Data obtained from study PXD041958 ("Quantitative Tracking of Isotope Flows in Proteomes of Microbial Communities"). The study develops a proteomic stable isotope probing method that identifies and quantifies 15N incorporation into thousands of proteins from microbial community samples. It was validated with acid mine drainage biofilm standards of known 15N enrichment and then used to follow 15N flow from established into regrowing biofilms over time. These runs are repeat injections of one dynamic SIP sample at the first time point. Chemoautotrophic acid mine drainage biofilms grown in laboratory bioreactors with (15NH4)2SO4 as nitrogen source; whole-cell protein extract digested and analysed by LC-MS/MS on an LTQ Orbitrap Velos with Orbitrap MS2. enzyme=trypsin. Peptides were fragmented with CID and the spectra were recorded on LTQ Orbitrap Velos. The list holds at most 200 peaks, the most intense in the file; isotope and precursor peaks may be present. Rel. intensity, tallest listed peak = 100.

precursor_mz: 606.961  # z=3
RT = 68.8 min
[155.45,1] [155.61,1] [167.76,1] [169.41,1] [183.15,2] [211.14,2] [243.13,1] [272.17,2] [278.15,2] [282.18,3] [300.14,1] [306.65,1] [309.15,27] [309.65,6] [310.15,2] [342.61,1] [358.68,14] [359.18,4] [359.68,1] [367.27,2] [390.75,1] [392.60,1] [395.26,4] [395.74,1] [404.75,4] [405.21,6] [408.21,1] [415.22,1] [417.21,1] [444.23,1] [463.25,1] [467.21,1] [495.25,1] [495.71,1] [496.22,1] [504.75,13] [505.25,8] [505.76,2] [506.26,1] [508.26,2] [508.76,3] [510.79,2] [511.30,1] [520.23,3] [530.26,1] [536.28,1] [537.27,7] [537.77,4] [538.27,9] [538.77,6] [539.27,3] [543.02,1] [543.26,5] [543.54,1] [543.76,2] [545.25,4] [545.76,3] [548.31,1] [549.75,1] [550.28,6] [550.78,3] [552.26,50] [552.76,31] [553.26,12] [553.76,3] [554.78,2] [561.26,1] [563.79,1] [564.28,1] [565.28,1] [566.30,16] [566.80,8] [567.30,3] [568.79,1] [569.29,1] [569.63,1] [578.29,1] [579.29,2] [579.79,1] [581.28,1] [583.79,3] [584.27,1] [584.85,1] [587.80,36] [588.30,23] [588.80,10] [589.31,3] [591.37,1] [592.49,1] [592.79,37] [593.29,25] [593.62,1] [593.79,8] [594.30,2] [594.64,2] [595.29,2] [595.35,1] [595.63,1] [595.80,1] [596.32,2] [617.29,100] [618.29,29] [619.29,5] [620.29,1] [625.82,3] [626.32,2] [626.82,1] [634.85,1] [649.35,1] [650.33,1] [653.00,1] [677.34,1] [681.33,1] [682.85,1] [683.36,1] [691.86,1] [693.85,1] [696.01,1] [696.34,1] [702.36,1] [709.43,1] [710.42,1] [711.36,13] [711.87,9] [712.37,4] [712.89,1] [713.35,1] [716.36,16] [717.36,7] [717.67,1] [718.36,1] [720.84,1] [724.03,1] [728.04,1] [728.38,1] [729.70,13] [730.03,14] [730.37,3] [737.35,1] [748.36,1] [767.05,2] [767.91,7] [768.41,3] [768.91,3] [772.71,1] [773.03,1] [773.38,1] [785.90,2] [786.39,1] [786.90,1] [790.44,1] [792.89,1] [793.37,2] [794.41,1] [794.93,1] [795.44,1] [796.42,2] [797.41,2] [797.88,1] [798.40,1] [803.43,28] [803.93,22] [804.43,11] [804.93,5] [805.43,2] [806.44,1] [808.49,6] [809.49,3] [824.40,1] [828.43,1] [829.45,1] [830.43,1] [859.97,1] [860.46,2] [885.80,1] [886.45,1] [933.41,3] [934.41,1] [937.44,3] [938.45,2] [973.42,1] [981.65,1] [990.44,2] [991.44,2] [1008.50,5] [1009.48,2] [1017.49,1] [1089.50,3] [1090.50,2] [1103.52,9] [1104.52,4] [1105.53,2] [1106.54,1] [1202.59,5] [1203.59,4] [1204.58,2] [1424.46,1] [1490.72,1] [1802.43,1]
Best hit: SFTTHMVEGIVPN(deam)TER [near certain]
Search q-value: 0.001; Neutral mass: 1817.861 Da; Order not shown by the fragments: S1-F2, T3-V7, T14-R16
Matched peaks: 617.29 [y5], 552.26 [b10^2+], 592.79 [b11-H2O^2+], 552.76 [b10^2+ isotope], 618.29 [y5 isotope], 309.15 [y5^2+], 593.29 [b11-H2O^2+ isotope], 716.36 [y6], 358.68 [y6^2+], 553.26 [b10^2+ 2nd isotope], 1103.52 [b10], 593.79 [b11-H2O^2+ 2nd isotope], 717.36 [y6 isotope], 405.21 [y3], 309.65 [y5^2+ isotope], 543.26 [b10-H2O^2+], 1202.59 [b11], 619.29 [y5 2nd isotope], 1104.52 [b10 isotope], 359.18 [y6^2+ isotope], 1203.59 [b11 isotope], 553.76 [b10^2+ 3rd isotope], 520.23 [y4], 508.76 [y9^2+ isotope], 933.41 [b8], 508.26 [y9^2+], 990.44 [b9], 1105.53 [b10 2nd isotope], 543.76 [b10-H2O^2+ isotope], 594.30 [b11-H2O^2+ 3rd isotope], 991.44 [b9 isotope], 310.15 [y5^2+ 2nd isotope], 650.33 [b12^2+], 792.89 [y14^2+], 495.71 [b9^2+], 718.36 [y6 2nd isotope], 415.22 [y7^2+], 934.41 [b8 isotope], 1106.54 [b10 3rd isotope], 467.21 [b8^2+], 496.22 [b9^2+ isotope]